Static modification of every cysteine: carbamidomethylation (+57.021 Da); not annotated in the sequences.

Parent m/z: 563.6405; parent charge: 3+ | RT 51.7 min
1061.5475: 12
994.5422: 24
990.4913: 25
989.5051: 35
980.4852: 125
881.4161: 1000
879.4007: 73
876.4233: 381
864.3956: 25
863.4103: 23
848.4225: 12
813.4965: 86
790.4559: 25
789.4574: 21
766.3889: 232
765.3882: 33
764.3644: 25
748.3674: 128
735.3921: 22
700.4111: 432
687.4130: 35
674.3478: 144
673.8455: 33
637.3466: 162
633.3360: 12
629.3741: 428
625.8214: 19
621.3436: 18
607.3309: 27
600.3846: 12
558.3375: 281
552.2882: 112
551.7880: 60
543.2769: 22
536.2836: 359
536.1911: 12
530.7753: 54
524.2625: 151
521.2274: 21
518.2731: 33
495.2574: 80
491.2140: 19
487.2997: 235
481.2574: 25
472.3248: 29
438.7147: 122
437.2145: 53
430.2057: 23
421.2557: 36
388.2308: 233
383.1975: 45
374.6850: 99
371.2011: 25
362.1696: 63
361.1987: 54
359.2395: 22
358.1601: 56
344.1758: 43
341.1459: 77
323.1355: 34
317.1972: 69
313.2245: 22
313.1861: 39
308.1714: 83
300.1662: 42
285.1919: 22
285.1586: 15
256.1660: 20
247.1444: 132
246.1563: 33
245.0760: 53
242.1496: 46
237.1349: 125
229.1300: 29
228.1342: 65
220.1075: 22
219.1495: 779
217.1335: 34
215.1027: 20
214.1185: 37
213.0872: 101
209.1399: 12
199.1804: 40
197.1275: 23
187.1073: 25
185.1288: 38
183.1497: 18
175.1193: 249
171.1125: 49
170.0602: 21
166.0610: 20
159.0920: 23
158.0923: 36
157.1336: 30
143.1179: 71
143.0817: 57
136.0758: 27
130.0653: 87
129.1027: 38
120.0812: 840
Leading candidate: VHALDPDQLAAAVAAAR (0.99)
PTMs: none; Formula: C73H121N23O23; Share of listed intensity explained: 42%; Taxon: Frankia alni; Measured neutral mass: 1687.900 Da
Annotated peaks: 175.12 y1; 246.16 y2; 317.20 y3; 388.23 y4; 487.30 y5; 558.34 y6; 629.37 y7; 700.41 y8; 813.50 y9; 237.13 b2; 308.17 b3; 421.26 b4; 536.28 b5; 633.34 b6; 748.37 b7; 374.69 b7 2+; 876.42 b8; 438.71 b8 2+; 989.51 b9; 495.26 b9 2+; 530.78 b10 2+; 158.09 y1-NH3; 229.13 y2-NH3; 300.17 y3-NH3; 371.20 y4-NH3; 518.27 b5-H2O; 430.21 b8-NH3 2+; 209.14 a2; 848.42 a8; 214.12 internal AAA; 242.15 internal AAV; 256.17 internal LAA; 313.19 internal QLA; 341.15 internal PDQ; 437.21 internal HALD

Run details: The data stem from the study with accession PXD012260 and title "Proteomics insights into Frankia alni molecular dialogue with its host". The sample under study is from Frankia alni ACN14a. The sample: strain: ACN14a. Digestion enzyme: trypsin. Which instrument? Q Exactive.